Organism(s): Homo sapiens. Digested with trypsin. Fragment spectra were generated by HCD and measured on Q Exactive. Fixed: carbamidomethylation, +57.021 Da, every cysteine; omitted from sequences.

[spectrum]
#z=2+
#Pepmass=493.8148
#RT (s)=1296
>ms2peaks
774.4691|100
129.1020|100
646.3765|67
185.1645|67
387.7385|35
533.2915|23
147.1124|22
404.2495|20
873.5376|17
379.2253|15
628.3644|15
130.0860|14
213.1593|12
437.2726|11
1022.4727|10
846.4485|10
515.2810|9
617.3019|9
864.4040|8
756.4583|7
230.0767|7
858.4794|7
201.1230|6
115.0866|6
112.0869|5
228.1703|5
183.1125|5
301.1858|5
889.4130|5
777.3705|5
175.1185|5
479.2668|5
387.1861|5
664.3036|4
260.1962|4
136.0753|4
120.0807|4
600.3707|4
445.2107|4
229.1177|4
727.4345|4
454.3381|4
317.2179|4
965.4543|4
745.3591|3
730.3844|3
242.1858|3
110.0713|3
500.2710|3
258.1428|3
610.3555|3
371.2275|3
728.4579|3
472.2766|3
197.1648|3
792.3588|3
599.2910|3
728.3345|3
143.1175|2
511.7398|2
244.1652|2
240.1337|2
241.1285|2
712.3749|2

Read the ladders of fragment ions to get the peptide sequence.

The uncharged mass of the precursor at m/z 493.8148 (2+) is 985.615 Da.

Start at 19.018 (water plus a proton) and follow the y series from the C-terminus:
y1 147.1124: +128.0946 = K
y2 260.1962: +113.0838 = L/I
y3 317.2179: +57.0217 = G
y4 404.2495: +87.0316 = S
y5 533.2915: +129.0420 = E
y6 646.3765: +113.0850 = L/I
y7 774.4691: +128.0926 = K
y8 873.5376: +99.0685 = V
How far from the last y ion to MH+? 113.08 = L/I

Beginning at a proton (1.007), read the b ions from the N-terminus:
b2 213.1593: +212.1520 = a gap that could be L/I + V
b4 454.3381: +241.1788 = a gap that could be K + L/I
b? 727.4345: +273.0964 = a gap that could be C(+57.02) + L/I, or S + W
Last b -> MH+ - H2O (whole peptide): 241.18 = a gap that could be K + L/I

This spectrum was matched to LVKLESGLK, which has a computed mass of 985.617 Da. The steps do not tell L from I, so the letters chosen there are not shown by the ladders.

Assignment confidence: 99%
Identified fragments: y1-H2O 129.1020, y1-NH3 130.0860, y1 147.1124, a2 185.1645, b2 213.1593, internal-VK 228.1703, y2-H2O 242.1858, y5-H2O^2 258.1428, y2 260.1962, y3 317.2179, internal-KLE 371.2275, y7-NH3^2 379.2253, internal-LESG 387.1861, y7^2 387.7385, y4 404.2495, y8^2 437.2726, b4 454.3381, y5-H2O 515.2810, y5 533.2915, y6-H2O 628.3644, y6 646.3765, b7 727.4345, y7-H2O 756.4583, y7 774.4691, y8 873.5376